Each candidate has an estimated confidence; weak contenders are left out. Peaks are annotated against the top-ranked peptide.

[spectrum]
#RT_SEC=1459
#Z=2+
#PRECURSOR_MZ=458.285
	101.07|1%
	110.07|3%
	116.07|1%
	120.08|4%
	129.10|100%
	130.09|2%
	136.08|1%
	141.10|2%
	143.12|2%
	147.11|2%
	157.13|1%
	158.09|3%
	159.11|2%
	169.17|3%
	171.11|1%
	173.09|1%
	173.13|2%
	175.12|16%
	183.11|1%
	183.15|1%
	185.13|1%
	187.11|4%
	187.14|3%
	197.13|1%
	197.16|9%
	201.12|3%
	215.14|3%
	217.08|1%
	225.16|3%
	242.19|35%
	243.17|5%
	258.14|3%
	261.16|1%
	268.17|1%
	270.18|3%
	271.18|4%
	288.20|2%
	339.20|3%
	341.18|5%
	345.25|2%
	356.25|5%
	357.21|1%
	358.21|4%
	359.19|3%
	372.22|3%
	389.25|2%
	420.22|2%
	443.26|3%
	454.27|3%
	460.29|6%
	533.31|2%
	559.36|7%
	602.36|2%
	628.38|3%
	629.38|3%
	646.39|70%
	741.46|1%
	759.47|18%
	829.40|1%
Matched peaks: 175.12 -> y1 +R, 288.20 -> y2 +I, 389.25 -> y3 +T, 460.29 -> y4 +A, 559.36 -> y5 +V, 646.39 -> y6 +S, 759.47 -> y7 +I, 270.18 -> b2 +[Carbamidomethyl]-VI, 357.21 -> b3 +S, 158.09 -> y1-NH3, 271.18 -> y2-NH3, 372.22 -> y3-NH3, 443.26 -> y4-NH3, 339.20 -> b3-H2O, 129.10 -> a1, 242.19 -> a2, 143.12 -> int(VA-CO), 159.11 -> int(SV-CO), 171.11 -> int(VA), 173.09 -> int(AT), 173.13 -> int(IS-CO), 183.11 -> int(IS-H2O), 187.11 -> int(SV), 187.14 -> int(TI-CO), 197.13 -> int(TI-H2O), 201.12 -> int(IS), 215.14 -> int(TI), 258.14 -> int(SVA), 359.19 -> int(SVAT)
Putative IDs:
1) [Carbamidomethyl]-VISVATIR (probable, 90%)
Modified residues: carbamidomethylation on the N-terminus | Monoisotopic mass: 914.5549 Da | Cleavages seen: 7 of 7 | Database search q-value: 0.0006 | Measured neutral mass: 914.555 Da

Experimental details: Organism(s): Methylomonas sp. Conditions of this sample: strain: DH-1; material: cells; medium: nitrate mineral salts medium with 20% methane. The proteins were cleaved with trypsin. Peptides were fragmented with HCD and the spectra were recorded on Q Exactive Plus.